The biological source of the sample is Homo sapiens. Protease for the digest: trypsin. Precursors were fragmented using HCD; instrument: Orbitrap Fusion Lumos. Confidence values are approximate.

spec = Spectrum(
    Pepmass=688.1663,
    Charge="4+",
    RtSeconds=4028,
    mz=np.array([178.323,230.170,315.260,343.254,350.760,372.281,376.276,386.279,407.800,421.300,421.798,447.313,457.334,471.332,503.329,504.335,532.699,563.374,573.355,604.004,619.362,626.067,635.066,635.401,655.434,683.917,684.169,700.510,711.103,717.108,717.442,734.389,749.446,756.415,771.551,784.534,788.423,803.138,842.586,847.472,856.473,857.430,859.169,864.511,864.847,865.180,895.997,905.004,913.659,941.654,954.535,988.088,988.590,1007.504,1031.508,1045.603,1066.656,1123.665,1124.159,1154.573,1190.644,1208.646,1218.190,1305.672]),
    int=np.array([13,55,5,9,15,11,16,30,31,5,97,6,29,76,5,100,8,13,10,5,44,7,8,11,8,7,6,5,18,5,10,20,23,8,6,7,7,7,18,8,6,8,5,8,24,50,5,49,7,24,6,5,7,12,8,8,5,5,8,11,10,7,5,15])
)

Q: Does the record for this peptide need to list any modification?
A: Yes, specifically a TMT 6/10/11-plex tag on the N-terminus, a TMT 6/10/11-plex tag on K2, a TMT 6/10/11-plex tag on K9, carbamidomethylation on C11, deamidation on N14 and a TMT 6/10/11-plex tag on K17.

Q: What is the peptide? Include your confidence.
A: (tmt)-IK(tmt)AAVPSIK(tmt)FC(cam)LDN(deam)GAK(tmt)
Conf.: very strong

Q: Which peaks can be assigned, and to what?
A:
- 230.170: cleaved tag
- 315.260: a_1
- 343.254: b_1
- 350.760: b_2^2
- 376.276: y_1
- 386.279: b_3^2
- 421.798: b_4^2
- 447.313: y_2
- 471.332: b_5^2
- 504.335: y_3
- 532.699: b_9^3
- 563.374: b_7^2
- 619.362: y_4
- 635.066: b_11^3
- 635.401: b_11^3+i
- 655.434: int(PSIK(tmt))
- 683.917: prec-NH3^4
- 684.169: prec-NH3^4+i
- 700.510: b_2
- 711.103: b_13^3
- 734.389: y_5
- 749.446: b_14^3
- 756.415: y_9^2
- 771.551: b_3
- 803.138: y_16^3
- 842.586: b_4
- 847.472: y_6
- 856.473: y_11^2
- 895.997: y_12-H2O^2
- 905.004: y_12^2
- 913.659: a_5
- 941.654: b_5
- 954.535: y_13^2
- 1007.504: y_7
- 1123.665: b_14^2
- 1124.159: b_14^2+i
- 1154.573: y_8